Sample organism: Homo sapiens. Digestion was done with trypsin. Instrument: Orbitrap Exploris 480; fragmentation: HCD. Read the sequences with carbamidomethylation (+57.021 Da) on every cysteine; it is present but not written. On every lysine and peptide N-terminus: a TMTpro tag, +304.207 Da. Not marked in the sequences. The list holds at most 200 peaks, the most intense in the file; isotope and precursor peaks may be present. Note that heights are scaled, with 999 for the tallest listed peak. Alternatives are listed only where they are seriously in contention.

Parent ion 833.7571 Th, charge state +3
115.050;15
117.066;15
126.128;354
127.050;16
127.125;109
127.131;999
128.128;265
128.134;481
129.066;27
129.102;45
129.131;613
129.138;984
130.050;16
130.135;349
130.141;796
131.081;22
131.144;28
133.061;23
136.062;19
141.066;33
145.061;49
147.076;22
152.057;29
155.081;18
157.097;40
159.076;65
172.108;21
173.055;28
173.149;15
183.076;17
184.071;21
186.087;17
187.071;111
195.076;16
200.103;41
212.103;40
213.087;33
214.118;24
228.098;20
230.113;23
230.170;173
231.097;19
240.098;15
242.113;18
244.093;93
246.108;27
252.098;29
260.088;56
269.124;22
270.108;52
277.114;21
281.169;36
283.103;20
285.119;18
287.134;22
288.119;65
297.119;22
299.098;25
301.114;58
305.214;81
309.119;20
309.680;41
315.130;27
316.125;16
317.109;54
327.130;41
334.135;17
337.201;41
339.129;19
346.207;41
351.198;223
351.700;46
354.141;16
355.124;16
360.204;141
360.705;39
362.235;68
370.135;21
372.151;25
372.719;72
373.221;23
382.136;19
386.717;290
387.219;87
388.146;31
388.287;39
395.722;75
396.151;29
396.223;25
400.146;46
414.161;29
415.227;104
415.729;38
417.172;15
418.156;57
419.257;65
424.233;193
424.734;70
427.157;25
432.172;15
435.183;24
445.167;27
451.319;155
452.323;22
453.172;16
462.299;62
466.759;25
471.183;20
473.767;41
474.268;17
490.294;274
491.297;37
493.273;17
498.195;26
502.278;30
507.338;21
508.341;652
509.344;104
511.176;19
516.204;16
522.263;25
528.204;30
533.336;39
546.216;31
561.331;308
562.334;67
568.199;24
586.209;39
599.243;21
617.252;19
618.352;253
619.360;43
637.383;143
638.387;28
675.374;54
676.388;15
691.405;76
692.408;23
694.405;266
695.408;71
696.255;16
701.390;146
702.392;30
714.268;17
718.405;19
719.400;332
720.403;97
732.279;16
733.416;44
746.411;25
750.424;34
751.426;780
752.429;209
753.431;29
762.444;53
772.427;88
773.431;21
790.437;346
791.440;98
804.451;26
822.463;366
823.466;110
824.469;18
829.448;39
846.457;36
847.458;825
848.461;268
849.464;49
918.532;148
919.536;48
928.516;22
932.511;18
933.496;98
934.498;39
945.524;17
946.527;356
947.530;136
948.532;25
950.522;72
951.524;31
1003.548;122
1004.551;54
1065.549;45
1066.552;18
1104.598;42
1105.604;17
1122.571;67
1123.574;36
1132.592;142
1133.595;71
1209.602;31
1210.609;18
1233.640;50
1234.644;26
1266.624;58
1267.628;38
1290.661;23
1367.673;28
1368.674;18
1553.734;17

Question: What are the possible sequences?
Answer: GGAAGTAGVGETGSGDQAGGEGK (prob. 99%)

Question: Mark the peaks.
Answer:
115.050 → GG internal
117.066 → GS-CO internal
126.128 → reporter ion
127.050 → GS-H2O internal
127.125 → reporter ion
127.131 → reporter ion
128.128 → reporter ion
128.134 → reporter ion
129.066 → GA internal
129.102 → GV-CO internal
129.131 → reporter ion
129.138 → reporter ion
130.135 → reporter ion
130.141 → reporter ion
131.081 → GT-CO internal
131.144 → reporter ion
141.066 → GT-H2O internal
145.061 → GS internal
157.097 → GV internal
159.076 → GT internal
172.108 → QA-CO internal
173.055 → GD internal
186.087 → AGG internal
187.071 → GE internal
200.103 → QA internal
212.103 → AGT-H2O internal
213.087 → ET-H2O internal
214.118 → GVG internal
228.098 → TGS-H2O internal
230.113 → AGT internal
231.097 → ET internal
244.093 → DQ internal
246.108 → TGS internal
260.088 → SGD internal
270.108 → GET-H2O internal
287.134 → GTAG internal
288.119 → GET internal
301.114 → GDQ internal
305.214 → tag ion
315.130 → DQA internal
317.109 → GSGD internal
362.235 → b1
372.151 → GDQA internal
388.146 → SGDQ internal
419.257 → b2
451.319 → y1
452.323 → y1 isotope
462.299 → a3
466.759 → y7-H2O++
490.294 → b3
491.297 → b3 isotope
508.341 → y2
509.344 → y2 isotope
533.336 → a4
561.331 → b4
562.334 → b4 isotope
618.352 → b5
619.360 → b5 isotope
637.383 → y3
638.387 → y3 isotope
676.388 → y4-H2O
691.405 → a6
692.408 → a6 isotope
694.405 → y4
695.408 → y4 isotope
701.390 → b6-H2O
702.392 → b6-H2O isotope
719.400 → b6
720.403 → b6 isotope
733.416 → y5-H2O
751.426 → y5
752.429 → y5 isotope
753.431 → y5 2nd isotope
762.444 → a7
772.427 → b7-H2O
773.431 → b7-H2O isotope
790.437 → b7
791.440 → b7 isotope
804.451 → y6-H2O
822.463 → y6
823.466 → y6 isotope
824.469 → y6 2nd isotope
829.448 → b8-H2O
847.458 → b8
848.461 → b8 isotope
849.464 → b8 2nd isotope
918.532 → a9
919.536 → a9 isotope
928.516 → b9-H2O
932.511 → y7-H2O
933.496 → y7-NH3
934.498 → y7-NH3 isotope
946.527 → b9
947.530 → b9 isotope
948.532 → b9 2nd isotope
950.522 → y7
951.524 → y7 isotope
1003.548 → b10
1004.551 → b10 isotope
1065.549 → y8
1066.552 → y8 isotope
1104.598 → a11
1105.604 → a11 isotope
1122.571 → y9
1123.574 → y9 isotope
1132.592 → b11
1133.595 → b11 isotope
1209.602 → y10
1210.609 → y10 isotope
1233.640 → b12
1234.644 → b12 isotope
1266.624 → y11
1267.628 → y11 isotope
1290.661 → b13
1367.673 → y12
1368.674 → y12 isotope
1553.734 → y14

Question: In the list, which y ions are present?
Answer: y1, y2, y3, y4, y5, y6, y7, y8, y9, y10, y11, y12 and y14.